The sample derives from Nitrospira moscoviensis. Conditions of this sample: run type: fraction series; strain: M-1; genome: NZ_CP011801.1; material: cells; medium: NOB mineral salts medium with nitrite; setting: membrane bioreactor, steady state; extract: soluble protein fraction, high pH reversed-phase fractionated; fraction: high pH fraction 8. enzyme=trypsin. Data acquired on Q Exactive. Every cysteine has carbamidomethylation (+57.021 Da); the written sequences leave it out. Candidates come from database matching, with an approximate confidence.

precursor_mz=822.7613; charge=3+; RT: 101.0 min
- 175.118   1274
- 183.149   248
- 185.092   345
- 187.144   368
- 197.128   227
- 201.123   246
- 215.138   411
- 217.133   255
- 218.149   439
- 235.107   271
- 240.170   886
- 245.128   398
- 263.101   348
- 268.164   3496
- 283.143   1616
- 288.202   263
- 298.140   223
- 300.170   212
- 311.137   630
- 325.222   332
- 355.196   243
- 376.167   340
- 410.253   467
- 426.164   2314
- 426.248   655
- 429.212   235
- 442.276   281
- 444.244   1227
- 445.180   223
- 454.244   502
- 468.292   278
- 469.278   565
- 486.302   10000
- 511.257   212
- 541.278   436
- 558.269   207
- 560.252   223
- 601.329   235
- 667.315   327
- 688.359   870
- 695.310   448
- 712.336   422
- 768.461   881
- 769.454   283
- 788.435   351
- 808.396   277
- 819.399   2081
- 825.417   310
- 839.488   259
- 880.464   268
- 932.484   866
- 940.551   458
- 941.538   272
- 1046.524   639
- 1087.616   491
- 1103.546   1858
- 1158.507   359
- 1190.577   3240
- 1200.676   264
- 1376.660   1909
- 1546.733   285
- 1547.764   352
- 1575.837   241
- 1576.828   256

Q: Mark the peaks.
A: 218.149 is y2+ +AK | 444.244 is y4+ +PE | 768.461 is y7+ +PVK | 839.488 is y8+ +A | 940.551 is y9+ +T | 1087.616 is y10+ +F | 1200.676 is y11+ +L | 1575.837 is y14+ +PFM | 788.435 is y14++ | 880.464 is y16++ +PS | 311.137 is b2+ +YF | 426.164 is b3+ +D | 201.123 is y2-NH3+ | 283.143 is a2+ | 1576.828 is y14+ isotope

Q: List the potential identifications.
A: YFDLPAPSPFMLFTAPVKPEAK
Match confidence: very strong, 99%

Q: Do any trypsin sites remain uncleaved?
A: Count: 0.

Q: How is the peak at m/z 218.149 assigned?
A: The peak at m/z 218.149 is the ion y2+, which here means the last 2 residues (AK), charge 1+.

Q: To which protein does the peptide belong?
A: Carbamoyltransferase (NITMOv2_3683, A0A0K2GGI8), residues 465 to 486.

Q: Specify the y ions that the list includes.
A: y2, y4, y7, y8, y9, y10, y11, y14 and y16.